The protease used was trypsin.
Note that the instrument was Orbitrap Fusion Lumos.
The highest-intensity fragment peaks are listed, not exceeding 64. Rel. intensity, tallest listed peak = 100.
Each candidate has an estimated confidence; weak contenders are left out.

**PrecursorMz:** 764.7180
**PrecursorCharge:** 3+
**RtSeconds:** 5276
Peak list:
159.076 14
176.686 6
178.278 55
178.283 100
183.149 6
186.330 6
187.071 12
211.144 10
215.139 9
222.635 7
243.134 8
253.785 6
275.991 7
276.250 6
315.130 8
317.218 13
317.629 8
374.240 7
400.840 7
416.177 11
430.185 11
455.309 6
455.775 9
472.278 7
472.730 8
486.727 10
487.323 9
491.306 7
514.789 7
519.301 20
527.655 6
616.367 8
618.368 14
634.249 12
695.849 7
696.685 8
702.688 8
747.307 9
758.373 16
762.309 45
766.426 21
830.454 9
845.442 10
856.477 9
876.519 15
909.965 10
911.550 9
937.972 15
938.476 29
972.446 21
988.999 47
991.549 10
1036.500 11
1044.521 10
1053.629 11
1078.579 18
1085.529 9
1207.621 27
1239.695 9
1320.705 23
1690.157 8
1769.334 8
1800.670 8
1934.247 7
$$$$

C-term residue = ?
Residue: lysine (K).

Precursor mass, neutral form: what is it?
In daltons, 2291.132, from (m/z − 1.00728) × 3.

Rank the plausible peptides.
M[Oxidation]SNDGLQPLIESDFIEIVQK (confident, 99%)

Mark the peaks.
b7 762.31
y10 1207.62
y11 1320.71
b9 972.45
y9 1078.58
y7 876.52
b6 634.25
y8 991.55
b10 1085.53
y4 487.32
y5 616.37
y3 374.24

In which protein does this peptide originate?
D-3-phosphoglycerate dehydrogenase (serA, P35136), residues 10 to 29.

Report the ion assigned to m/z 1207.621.
Ion: y10. m/z: 1207.621. Corresponds to the last 10 residues (ESDFIEIVQK), charge 1+.